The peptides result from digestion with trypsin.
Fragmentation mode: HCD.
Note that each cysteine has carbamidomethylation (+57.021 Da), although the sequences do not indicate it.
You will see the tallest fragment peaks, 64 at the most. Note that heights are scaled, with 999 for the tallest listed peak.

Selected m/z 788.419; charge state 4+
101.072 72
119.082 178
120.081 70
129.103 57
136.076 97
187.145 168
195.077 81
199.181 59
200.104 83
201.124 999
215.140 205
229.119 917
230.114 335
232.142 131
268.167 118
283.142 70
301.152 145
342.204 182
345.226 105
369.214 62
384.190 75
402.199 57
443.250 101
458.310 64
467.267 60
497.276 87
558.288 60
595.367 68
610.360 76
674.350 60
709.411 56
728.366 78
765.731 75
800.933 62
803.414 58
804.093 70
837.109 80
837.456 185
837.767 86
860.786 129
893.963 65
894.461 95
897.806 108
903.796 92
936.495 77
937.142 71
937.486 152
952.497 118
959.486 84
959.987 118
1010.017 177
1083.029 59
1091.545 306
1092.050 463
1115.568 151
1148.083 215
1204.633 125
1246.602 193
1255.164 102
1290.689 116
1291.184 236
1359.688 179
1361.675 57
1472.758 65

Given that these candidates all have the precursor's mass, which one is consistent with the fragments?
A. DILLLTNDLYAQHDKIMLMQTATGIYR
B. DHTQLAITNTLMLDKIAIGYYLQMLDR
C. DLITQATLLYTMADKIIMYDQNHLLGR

DLITQATLLYTMADKIIMYDQNHLLGR, labeled C. Counting the matched b and y ions gives 3 for A, 0 for B and 29 for C.

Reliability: almost certain
Peak identities: 101.072 [Q immonium]; 136.076 [Y immonium]; 187.145 [internal IT-CO]; 200.104 [internal QA]; 201.124 [a2]; 215.140 [internal IT]; 229.119 [b2]; 230.114 [internal TQ]; 232.142 [y2]; 283.142 [internal TQA-H2O]; 301.152 [internal TQA]; 342.204 [b3]; 345.226 [y3]; 402.199 [internal TQAT]; 443.250 [b4]; 458.310 [y4]; 558.288 [y9++]; 595.367 [y5]; 709.411 [y6]; 728.366 [y12-NH3++]; 765.731 [y19+++]; 800.933 [y13++]; 803.414 [y20+++]; 837.109 [y21+++]; 837.456 [y7]; 860.786 [y22+++]; 893.963 [y15++]; 894.461 [y15++ iso1]; 937.142 [y24+++]; 952.497 [y8]; 959.486 [y16++]; 959.987 [y16++ iso1]; 1010.017 [y17++]; 1083.029 [y18-NH3++]; 1091.545 [y18++]; 1092.050 [y18++ iso1]; 1115.568 [y9]; 1148.083 [y19++]; 1204.633 [y20++]; 1246.602 [y10]; 1255.164 [y21++]; 1290.689 [y22++]; 1291.184 [y22++ iso1]; 1359.688 [y11]; 1472.758 [y12]